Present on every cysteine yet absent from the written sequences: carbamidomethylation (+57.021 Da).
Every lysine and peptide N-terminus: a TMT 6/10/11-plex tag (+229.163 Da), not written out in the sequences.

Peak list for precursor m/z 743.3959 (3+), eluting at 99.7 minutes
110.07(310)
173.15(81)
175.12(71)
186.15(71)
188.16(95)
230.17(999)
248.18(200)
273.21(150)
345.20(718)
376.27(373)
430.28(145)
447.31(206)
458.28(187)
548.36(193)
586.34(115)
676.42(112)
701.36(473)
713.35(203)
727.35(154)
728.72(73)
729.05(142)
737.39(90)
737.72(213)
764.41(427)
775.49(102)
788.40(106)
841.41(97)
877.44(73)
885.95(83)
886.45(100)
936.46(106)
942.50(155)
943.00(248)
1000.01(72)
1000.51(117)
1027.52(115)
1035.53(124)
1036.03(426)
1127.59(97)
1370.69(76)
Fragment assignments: {"whole tag": 230.17, "b1": 345.20, "b4": 701.36, "y12 2+": 764.41, "y1": 376.27, "y15 2+ 13C": 943.00, "prec-NH3 3+": 737.72, "y2": 447.31, "y3": 548.36, "b2": 458.28, "y15 2+": 942.50, "a2": 430.28, "b3": 586.34, "y4": 676.42, "b5": 788.40, "y5": 775.49, "y14 2+ 13C": 886.45, "y8": 1127.59, "prec-H2O 3+": 737.39, "y14 2+": 885.95, "y14-NH3 2+": 877.44}
Ranking:
1. DIQDSLTVSNEVQTAK + a sodium ion in place of a proton (+21.982 Da) (site open) (0.90)
Protein match: F-actin-capping protein subunit alpha-2 (Capza2, P47754); Location: 211-226; Protein's organism: Mus musculus; Precursor neutral mass: 2227.166 Da

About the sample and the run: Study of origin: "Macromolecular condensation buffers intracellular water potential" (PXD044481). Organism: Mus musculus. Experimental condition: material: primary lung fibroblasts; tmt channels: control, hypoosmotic, hyperosmotic, low temperature, high temperature (duplicates) mixed in one run. Digest: trypsin. The mass spectrometer used was Q Exactive, with HCD as the fragmentation method.